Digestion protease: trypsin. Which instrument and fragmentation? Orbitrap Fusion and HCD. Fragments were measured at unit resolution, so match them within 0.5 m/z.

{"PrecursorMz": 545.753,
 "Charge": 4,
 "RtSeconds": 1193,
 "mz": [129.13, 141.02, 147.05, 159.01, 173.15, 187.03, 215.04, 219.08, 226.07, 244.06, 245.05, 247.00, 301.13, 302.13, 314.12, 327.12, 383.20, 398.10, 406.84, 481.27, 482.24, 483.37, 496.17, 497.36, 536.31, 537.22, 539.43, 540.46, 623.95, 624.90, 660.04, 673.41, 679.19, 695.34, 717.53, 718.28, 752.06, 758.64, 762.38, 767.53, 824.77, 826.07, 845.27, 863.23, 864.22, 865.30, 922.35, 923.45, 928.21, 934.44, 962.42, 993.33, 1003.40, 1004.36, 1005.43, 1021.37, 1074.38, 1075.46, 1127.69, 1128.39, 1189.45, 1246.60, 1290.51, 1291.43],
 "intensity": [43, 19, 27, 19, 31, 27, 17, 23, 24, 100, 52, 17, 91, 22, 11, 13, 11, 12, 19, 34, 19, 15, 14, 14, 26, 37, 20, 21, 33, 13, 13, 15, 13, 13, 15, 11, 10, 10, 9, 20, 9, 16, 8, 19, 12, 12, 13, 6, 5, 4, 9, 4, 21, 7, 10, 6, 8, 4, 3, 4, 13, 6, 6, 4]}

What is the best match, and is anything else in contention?
1. ADVDMDTDAPQVSHKPGGDPK [high, 98%]

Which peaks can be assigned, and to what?
y1-H2O at 129.13, y1 at 147.05, a2 at 159.01, b2 at 187.03, y2-H2O at 226.07, y2 at 244.06, b4-H2O at 383.20, y4-H2O at 398.10, y12^2+ at 623.95, b13^2+ at 673.41, y15^2+ at 767.53, y16^2+ at 824.77, b8 at 863.23, b8 isotope at 864.22, y9 at 922.35, y9 isotope at 923.45, b9 at 934.44, y10 at 1021.37, y12 at 1246.60

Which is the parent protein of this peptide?
Cytoplasmic dynein 1 heavy chain 1 (LOC108699777, A0A8J1LN21), residues 933 to 953 (shared; other genes: 1).

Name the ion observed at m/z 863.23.
What appears at m/z 863.23 is b8, namely the first 8 residues (ADVDMDTD), charge 1+.

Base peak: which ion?
m/z 244.06 is y2: the last 2 residues (PK), charge 1+.

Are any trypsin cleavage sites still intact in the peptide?
Zero missed sites.